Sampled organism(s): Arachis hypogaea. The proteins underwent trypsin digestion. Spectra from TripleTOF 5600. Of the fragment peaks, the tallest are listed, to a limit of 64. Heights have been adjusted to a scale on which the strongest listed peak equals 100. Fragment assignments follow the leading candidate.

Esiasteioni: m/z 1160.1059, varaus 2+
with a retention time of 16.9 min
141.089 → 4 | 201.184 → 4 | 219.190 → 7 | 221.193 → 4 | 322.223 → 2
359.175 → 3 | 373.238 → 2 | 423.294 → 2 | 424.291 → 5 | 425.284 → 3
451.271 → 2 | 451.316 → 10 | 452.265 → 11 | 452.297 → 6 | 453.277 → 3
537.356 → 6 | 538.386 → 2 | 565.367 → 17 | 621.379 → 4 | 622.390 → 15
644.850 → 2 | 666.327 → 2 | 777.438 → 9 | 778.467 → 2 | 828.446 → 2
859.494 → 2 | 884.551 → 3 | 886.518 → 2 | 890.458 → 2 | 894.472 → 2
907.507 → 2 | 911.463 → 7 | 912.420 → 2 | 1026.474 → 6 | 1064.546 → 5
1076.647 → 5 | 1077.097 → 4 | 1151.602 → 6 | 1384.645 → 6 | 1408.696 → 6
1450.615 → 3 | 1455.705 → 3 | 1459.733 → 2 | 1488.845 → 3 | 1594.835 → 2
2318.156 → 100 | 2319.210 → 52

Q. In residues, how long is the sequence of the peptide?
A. Residues: 16.

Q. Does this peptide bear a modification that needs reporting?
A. Yes. Modification list: an iTRAQ 8-plex tag on the N-terminus and an iTRAQ 8-plex tag on K16.

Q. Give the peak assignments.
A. [(424.291, "a1"), (451.316, "y1"), (565.367, "b2"), (622.390, "y3"), (777.438, "b4"), (911.463, "y6"), (1064.546, "b7"), (1384.645, "y10"), (1408.696, "b10"), (1455.705, "y11")]

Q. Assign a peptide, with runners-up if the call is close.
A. [iTRAQ8plex]-FLPDSAETQDSSDGNK[iTRAQ8plex]
Posterior probability: 99%

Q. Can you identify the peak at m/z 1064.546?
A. m/z 1064.546 represents b7, namely the first 7 residues (FLPDSAE), charge 1+.

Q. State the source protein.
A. Pentacotripeptide-repeat region of PRORP domain-containing protein (Ahy_B09g100236, A0A444XX80), residues 352 to 367 (other genes whose proteins hold it: 1).

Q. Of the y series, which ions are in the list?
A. y1, y3, y6, y10 and y11.